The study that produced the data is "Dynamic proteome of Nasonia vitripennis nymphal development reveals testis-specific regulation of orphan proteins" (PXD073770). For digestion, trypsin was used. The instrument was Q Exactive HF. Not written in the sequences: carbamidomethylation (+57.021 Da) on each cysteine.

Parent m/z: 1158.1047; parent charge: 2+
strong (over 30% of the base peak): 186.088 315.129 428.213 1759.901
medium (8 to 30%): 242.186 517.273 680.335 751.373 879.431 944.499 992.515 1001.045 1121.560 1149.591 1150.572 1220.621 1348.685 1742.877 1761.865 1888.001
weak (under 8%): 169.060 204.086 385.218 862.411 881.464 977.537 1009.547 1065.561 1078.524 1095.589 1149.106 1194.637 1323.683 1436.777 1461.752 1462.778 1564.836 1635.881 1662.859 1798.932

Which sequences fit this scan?
NAEIKPSNLQVELQAYNQQK, very strong, 99%

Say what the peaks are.
517.273	y4
680.335	y5
751.373	y6
879.431	y7
992.515	y8
1121.560	y9
1220.621	y10
1348.685	y11
1461.752	y12
1662.859	y14
1759.901	y15
1888.001	y16
944.499	y16^2+
1001.045	y17^2+
1065.561	y18^2+
186.088	b2
315.129	b3
428.213	b4
1095.589	b10
1194.637	b11
1323.683	b12
1436.777	b13
1564.836	b14
1635.881	b15
1798.932	b16
385.218	y3-H2O
862.411	y7-NH3
1742.877	y15-NH3
169.060	b2-NH3
1149.106	parent-H2O^2+
1149.591	parent-NH3^2+
242.186	internal IK

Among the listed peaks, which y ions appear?
y4, y5, y6, y7, y8, y9, y10, y11, y12, y14, y15, y16, y17 and y18.

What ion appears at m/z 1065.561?
The m/z 1065.561 peak is y18^2+, meaning the last 18 residues (EIKPSNLQVELQAYNQQK), charge 2+.

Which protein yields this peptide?
NADP-dependent oxidoreductase domain-containing protein (100116032, A0A7M7G397), residues 201 to 220.